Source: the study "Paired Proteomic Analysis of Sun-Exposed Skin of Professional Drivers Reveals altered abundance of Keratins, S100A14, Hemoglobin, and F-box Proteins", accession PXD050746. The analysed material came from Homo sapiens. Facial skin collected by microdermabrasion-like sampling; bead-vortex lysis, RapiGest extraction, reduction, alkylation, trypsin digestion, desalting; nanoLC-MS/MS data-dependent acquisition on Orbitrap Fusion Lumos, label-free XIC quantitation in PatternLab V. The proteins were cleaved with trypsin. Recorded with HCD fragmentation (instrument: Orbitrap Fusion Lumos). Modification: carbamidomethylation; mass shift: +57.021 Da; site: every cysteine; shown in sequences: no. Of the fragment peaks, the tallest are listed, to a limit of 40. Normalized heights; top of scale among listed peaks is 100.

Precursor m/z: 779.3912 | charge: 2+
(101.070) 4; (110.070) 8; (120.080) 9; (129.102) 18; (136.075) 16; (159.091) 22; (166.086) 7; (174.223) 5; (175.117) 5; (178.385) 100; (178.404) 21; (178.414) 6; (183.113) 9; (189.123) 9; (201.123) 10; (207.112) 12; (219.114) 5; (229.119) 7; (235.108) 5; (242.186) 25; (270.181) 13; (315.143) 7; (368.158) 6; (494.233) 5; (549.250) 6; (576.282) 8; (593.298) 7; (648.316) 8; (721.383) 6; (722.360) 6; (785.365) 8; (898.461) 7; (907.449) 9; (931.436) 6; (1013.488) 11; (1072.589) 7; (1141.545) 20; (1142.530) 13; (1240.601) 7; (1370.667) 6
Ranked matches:
- AYWQVHLDQVEVA, 0.99
PTMs: none; Calculated monoisotopic mass: 1556.7623 Da; Bonds covered: 9 of 12; Protein's organism: Homo sapiens; Observed mass: 1556.768 Da; Termini: one end was not made by the enzyme
Matched peaks:
ion	m/z
Q immonium	101.070
H immonium	110.070
Y immonium	136.075
W immonium	159.091
y2	189.123
a2	207.112
b2	235.108
b4	549.250
b5	648.316
b6	785.365
b7	898.461
b8	1013.488
b9	1141.545
b10	1240.601